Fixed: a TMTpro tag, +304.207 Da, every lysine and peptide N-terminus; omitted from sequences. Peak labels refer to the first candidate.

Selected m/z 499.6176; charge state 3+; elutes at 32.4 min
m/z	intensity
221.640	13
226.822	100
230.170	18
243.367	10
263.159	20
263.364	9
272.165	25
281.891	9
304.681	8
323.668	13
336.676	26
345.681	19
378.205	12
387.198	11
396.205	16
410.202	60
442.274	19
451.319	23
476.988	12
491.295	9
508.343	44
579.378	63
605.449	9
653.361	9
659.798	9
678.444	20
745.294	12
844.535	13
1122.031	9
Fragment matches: y1 +K (451.319), y2 +G (508.343), y3 +A (579.378), y4 +V (678.444), b1 +H (442.274), b1²⁺ (221.640), b2²⁺ +T (272.165), b3²⁺ +M(+15.99) (345.681), b4²⁺ +E (410.202), b2-H2O²⁺ (263.159), b3-H2O²⁺ (336.676)
Top hit: HTM(+15.99)EVAGK [99%]
Mods: oxidation on M3
Error: -0.3 ppm
Protein: Chromosome partition protein Smc (smc, Q6MNS9)
Location: 1165-1172
Species: Bdellovibrio bacteriovorus

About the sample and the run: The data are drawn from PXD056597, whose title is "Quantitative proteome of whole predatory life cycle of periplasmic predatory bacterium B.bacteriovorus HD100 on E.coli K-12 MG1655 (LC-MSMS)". The sample was obtained from Bdellovibrio bacteriovorus HD100. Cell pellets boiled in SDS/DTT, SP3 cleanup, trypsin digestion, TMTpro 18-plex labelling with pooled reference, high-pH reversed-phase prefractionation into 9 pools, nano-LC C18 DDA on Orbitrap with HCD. Sample conditions: strain: HD100 and K-12 MG1655; material: cell pellet; genotype: wild type; medium: Ca/HEPES buffer. Proteins were proteolysed with trypsin. Instrument = Orbitrap Fusion Lumos.